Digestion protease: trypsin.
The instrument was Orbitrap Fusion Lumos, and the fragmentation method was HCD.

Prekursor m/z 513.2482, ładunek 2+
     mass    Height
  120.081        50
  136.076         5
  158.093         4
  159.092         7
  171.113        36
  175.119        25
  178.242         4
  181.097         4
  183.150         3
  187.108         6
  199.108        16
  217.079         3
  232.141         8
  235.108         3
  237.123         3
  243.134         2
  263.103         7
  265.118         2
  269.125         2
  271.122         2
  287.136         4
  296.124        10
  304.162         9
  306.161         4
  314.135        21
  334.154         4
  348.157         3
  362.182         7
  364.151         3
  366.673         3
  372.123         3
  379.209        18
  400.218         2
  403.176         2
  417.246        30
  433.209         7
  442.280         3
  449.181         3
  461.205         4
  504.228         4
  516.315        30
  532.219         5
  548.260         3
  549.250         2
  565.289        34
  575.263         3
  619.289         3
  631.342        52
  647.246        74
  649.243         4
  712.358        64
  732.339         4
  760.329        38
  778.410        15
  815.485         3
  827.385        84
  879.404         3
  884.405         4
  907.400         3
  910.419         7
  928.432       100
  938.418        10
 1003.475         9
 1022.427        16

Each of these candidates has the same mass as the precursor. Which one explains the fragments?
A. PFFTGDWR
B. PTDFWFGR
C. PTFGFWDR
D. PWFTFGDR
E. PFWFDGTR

PTDFWFGR, option B.

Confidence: 0.99
Peak labels: 175.119 y1; 232.141 y2; 379.209 y3; 565.289 y4; 712.358 y5; 827.385 y6; 928.432 y7; 199.108 b2; 314.135 b3; 461.205 b4; 158.093 y1-NH3; 362.182 y3-NH3; 548.260 y4-NH3; 910.419 y7-H2O; 181.097 b2-H2O; 296.124 b3-H2O; 171.113 a2; 433.209 a4; 235.108 int DF-CO; 263.103 int DF; 306.161 int FW-CO; 334.154 int FW; 364.151 int TDF; 449.181 int DFW; 120.081 imm F; 159.092 imm W